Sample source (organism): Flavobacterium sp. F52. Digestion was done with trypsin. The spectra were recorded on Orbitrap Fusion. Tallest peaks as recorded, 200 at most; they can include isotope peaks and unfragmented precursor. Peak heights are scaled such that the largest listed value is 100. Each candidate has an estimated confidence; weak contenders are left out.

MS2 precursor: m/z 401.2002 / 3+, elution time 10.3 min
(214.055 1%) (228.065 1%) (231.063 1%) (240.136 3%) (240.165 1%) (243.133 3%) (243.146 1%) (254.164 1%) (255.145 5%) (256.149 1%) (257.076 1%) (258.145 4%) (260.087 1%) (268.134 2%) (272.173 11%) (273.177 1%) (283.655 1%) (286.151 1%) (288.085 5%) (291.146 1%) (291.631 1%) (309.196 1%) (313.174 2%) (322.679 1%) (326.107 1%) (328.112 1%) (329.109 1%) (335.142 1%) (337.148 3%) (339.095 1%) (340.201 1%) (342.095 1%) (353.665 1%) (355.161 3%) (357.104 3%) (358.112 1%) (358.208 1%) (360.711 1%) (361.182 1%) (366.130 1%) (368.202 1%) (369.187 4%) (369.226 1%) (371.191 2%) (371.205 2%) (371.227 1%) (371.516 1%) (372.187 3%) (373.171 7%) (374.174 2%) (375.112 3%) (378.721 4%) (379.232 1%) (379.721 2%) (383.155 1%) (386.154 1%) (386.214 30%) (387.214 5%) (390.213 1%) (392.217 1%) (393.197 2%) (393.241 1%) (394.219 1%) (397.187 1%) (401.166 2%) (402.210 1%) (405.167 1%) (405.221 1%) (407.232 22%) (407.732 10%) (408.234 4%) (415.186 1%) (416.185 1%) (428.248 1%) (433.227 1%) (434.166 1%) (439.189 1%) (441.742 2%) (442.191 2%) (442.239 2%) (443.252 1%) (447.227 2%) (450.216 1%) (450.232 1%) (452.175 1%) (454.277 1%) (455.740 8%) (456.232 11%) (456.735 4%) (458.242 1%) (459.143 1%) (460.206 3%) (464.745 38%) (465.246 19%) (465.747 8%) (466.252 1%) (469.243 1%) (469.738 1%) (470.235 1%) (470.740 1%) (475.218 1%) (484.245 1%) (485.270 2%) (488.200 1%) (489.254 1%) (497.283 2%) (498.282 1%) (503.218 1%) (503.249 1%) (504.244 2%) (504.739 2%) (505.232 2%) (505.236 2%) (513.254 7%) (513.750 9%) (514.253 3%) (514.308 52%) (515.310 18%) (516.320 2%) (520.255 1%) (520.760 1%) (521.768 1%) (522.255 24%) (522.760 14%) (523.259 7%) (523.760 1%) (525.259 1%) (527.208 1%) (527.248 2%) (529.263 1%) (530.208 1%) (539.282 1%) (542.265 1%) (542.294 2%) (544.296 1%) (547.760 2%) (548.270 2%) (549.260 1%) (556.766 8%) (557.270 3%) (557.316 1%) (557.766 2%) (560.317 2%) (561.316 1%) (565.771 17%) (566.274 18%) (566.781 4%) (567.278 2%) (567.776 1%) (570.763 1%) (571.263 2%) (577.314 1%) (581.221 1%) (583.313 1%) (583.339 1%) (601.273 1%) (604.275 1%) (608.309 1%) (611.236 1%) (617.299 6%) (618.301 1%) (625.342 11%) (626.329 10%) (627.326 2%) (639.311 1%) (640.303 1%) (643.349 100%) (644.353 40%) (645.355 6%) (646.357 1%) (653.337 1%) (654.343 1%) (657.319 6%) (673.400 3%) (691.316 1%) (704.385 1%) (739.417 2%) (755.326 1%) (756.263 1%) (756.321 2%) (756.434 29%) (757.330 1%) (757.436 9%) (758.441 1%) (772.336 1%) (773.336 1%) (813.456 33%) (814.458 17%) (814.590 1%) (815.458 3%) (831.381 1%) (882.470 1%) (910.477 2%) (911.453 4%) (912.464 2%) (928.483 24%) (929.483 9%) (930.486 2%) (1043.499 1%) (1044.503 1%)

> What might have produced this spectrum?
ASDN(deam)GIEKNPR
ID confidence: probable, 90%

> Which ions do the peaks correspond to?
643.349 y5, 514.308 y4, 644.353 y5 isotope, 464.745 y8++, 813.456 y7, 386.214 y3, 756.434 y6, 928.483 y8, 522.255 y9++, 407.232 y7++, 465.246 y8++ isotope, 566.274 y10++ isotope, 515.310 y4 isotope, 814.458 y7 isotope, 565.771 y10++, 522.760 y9++ isotope, 272.173 y2, 456.232 y8-NH3++, 625.342 y5-H2O, 626.329 y5-NH3, 407.732 y7++ isotope, 757.436 y6 isotope, 513.750 y9-NH3++, 929.483 y8 isotope, 455.740 y8-H2O++, 556.766 y10-H2O++, 465.747 y8++ 2nd isotope, 513.254 y9-H2O++, 523.259 y9++ 2nd isotope, 645.355 y5 2nd isotope, 255.145 y2-NH3, 387.214 y3 isotope, 911.453 y8-NH3, 258.145 EK internal, 369.187 y3-NH3, 408.234 y7++ 2nd isotope, 566.781 y10++ 2nd isotope, 456.735 y8-NH3++ isotope, 378.721 y6++, 815.458 y7 2nd isotope, 557.270 y10-H2O++ isotope, 372.187 EKN internal, 240.136 EK-H2O internal, 514.253 y9-NH3++ isotope, 375.112 SDN(deam)G internal, 243.133 IE internal, 930.486 y8 2nd isotope, 313.174 y5-H2O++, 485.270 IEKN internal, 627.326 y5-NH3 isotope, 567.278 y10++ 3rd isotope, 557.766 y10-H2O++ 2nd isotope, 505.232 b10-H2O++, 497.283 y4-NH3, 910.477 y8-H2O, 401.166 DN(deam)GI internal, 912.464 y8-NH3 isotope, 758.441 y6 2nd isotope, 523.760 y9++ 3rd isotope, 371.227 IEK internal, 368.202 y3-H2O, 243.146 KN internal, 273.177 y2 isotope, 466.252 y8++ 3rd isotope, 469.243 EKNP internal, 498.282 y4-NH3 isotope, 231.063 DN(deam) internal, 256.149 y2-NH3 isotope, 646.357 y5 3rd isotope, 428.248 GIEK internal

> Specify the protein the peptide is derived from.
SusD family protein (BB050_03802, A0AAC9D554, Flavobacterium anhuiense), residues 485 to 495.